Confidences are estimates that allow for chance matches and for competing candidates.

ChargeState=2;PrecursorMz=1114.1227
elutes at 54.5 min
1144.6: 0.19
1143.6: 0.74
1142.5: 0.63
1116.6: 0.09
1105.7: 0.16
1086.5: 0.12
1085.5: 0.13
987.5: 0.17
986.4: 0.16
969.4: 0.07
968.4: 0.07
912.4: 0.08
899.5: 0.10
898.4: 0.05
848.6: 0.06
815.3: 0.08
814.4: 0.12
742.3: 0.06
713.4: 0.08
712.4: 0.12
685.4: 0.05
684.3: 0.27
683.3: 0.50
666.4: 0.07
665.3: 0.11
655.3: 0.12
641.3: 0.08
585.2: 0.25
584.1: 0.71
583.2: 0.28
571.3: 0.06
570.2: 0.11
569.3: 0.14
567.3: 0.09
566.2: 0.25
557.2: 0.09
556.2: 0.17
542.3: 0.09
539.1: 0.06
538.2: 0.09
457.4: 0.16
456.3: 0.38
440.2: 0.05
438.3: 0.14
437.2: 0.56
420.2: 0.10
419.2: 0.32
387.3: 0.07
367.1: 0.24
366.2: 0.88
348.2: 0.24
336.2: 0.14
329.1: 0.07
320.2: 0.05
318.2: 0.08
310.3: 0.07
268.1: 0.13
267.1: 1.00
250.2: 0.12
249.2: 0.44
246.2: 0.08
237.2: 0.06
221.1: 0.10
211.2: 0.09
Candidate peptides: {"KAEQIATGLTVGSWTDLPLVK": "90%"}
Elemental formula: C101H167N25O31
Calculated monoisotopic mass: 2226.2260 Da
Precursor error: +2.2 ppm
Bond coverage: 7 of 20
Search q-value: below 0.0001
Protein: 2,3-diketo-5-methylthiopentyl-1-phosphate enolase (mtnW, O31666)
Organism: Bacillus subtilis
Peak identities: 246.2 y(2)+, 329.1 b(3)+, 440.2 b(4)-NH3+, 456.3 y(4)+, 542.3 a(5)+, 569.3 y(5)+, 641.3 b(6)+, 742.3 b(7)+, 912.4 b(9)+

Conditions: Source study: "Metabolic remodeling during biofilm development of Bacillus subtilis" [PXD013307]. Source organism: Bacillus subtilis subsp. subtilis NCIB 3610 = ATCC 6051 = DSM 10. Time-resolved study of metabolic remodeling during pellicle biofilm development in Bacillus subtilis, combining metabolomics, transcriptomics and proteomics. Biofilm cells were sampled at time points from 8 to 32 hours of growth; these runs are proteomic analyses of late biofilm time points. Sample conditions: strain: NCIB 3610; material: pellicle biofilm cells; time: 28 h. Proteins were cut into peptides with trypsin. These are HCD spectra. Fragment masses are of low resolution, good to about 0.5 m/z.